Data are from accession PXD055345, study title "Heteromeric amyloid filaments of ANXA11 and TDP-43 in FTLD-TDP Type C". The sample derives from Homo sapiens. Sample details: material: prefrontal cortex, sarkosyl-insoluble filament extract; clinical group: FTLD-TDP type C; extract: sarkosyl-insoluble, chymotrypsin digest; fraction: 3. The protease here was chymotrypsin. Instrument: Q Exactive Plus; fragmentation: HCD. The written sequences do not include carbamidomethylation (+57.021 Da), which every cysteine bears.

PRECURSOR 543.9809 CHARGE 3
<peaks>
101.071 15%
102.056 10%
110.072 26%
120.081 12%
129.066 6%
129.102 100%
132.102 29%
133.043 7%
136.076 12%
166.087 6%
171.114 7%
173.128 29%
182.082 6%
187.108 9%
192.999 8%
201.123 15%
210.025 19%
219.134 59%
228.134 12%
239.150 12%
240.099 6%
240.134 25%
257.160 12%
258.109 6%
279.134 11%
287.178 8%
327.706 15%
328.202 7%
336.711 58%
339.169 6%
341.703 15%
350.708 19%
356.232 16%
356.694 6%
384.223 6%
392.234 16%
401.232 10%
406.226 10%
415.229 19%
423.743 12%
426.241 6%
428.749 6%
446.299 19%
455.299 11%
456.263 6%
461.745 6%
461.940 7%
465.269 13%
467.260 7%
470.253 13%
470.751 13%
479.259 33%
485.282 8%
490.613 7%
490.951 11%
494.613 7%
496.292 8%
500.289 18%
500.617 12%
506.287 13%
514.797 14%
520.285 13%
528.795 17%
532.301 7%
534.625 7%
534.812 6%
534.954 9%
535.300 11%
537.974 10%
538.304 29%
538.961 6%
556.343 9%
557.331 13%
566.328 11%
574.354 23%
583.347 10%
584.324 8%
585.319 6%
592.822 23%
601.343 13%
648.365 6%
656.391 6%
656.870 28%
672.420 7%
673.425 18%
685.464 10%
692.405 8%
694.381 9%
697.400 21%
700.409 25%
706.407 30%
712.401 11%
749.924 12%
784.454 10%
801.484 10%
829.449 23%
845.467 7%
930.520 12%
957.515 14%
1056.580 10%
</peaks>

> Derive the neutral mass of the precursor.
Neutral mass: 1628.921 Da; formula: (m/z − 1.00728) × 3.

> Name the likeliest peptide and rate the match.
SKRQTVEQVQKVSL
Est. probability: 99%

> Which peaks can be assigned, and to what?
132.102 y1; 219.134 y2; 446.299 y4; 574.354 y5; 673.425 y6; 801.484 y7; 930.520 y8; 500.289 b4; 601.343 b5; 700.409 b6; 350.708 b6^2; 829.449 b7; 415.229 b7^2; 957.515 b8; 479.259 b8^2; 1056.580 b9; 528.795 b9^2; 592.822 b10^2; 656.870 b11^2; 706.407 b12^2; 749.924 b13^2; 201.123 y2-H2O; 556.343 y5-H2O; 557.331 y5-NH3; 656.391 y6-NH3; 784.454 y7-NH3; 341.703 b6-H2O^2; 406.226 b7-H2O^2; 470.253 b8-H2O^2; 470.751 b8-NH3^2; 520.285 b9-NH3^2; 648.365 b11-NH3^2; 697.400 b12-H2O^2; 537.974 precursor-H2O^3; 538.304 precursor-NH3^3; 187.108 int(VS); 228.134 int(QV); 240.099 int(EQ-H2O); 257.160 int(QK); 258.109 int(EQ); 356.232 int(VQK); 455.299 int(VQKV); 485.282 int(RQTV); 101.071 imm Q; 102.056 imm E

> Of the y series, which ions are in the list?
y1, y2, y4, y5, y6, y7 and y8.

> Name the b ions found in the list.
b4, b5, b6, b7, b8, b9, b10, b11, b12 and b13.

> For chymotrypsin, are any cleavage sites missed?
None.